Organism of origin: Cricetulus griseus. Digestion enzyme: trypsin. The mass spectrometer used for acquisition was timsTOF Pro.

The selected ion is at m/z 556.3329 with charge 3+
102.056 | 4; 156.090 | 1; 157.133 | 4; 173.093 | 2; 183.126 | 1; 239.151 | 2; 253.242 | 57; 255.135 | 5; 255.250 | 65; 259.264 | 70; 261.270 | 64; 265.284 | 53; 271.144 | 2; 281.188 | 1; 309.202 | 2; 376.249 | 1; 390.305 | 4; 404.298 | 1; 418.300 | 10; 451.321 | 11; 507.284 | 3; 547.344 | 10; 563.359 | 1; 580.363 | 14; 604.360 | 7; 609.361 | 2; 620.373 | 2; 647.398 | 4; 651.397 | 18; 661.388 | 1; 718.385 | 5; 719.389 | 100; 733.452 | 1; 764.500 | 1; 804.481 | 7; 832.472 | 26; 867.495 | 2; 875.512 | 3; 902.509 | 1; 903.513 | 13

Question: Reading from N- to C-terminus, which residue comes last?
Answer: That is lysine (K).

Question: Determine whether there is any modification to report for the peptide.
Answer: Yes, it is modified: a TMTpro tag on the N-terminus and a TMTpro tag on K10.

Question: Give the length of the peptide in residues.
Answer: Number of residues: 10.

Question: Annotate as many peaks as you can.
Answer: [(451.321, "y1 +K[+304.2071]"), (580.363, "y2 +E"), (651.397, "y3 +A"), (418.300, "b1 +[+304.2071]-L"), (547.344, "b2 +E"), (604.360, "b3 +G"), (719.389, "b4 +D"), (832.472, "b5 +L"), (903.513, "b6 +A"), (390.305, "a1"), (804.481, "a5"), (875.512, "a6"), (102.056, "E immonium")]

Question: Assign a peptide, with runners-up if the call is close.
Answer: {"[+304.2071]-LEGDLALAEK[+304.2071]": 0.99}

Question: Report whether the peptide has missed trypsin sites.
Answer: None.